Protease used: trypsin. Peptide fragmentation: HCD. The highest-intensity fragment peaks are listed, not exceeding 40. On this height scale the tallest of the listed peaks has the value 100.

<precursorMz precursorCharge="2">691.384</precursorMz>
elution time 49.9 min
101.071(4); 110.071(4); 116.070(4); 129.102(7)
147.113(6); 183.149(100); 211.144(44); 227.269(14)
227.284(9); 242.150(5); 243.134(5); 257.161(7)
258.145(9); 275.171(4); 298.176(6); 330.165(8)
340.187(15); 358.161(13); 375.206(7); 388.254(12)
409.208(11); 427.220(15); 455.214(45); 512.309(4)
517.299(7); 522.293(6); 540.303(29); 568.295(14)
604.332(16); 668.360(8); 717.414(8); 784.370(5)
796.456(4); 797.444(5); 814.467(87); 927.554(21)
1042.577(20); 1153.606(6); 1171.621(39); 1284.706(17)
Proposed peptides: {"PLEDLPLSELQK": "99%"}
Modifications: none | Calculated monoisotopic mass: 1380.7500 Da | Neutral mass: 1380.753 Da | Stretches of unproven order: none
Peaks accounted for:
- y1, 147.113
- y2, 275.171
- y3, 388.254
- y4, 517.299
- y5, 604.332
- y6, 717.414
- y7, 814.467
- y8, 927.554
- y9, 1042.577
- y10, 1171.621
- y11, 1284.706
- b2, 211.144
- b3, 340.187
- b4, 455.214
- b5, 568.295
- y1-H2O, 129.102
- y2-H2O, 257.161
- y2-NH3, 258.145
- y7-H2O, 796.456
- y7-NH3, 797.444
- y10-H2O, 1153.606
- a2, 183.149
- a4, 427.220
- a5, 540.303
- internal LQ, 242.150
- internal LE, 243.134
- internal PLS, 298.176
- internal LSE, 330.165
- internal LED, 358.161
- internal PLSELQ, 668.360
- imm Q, 101.071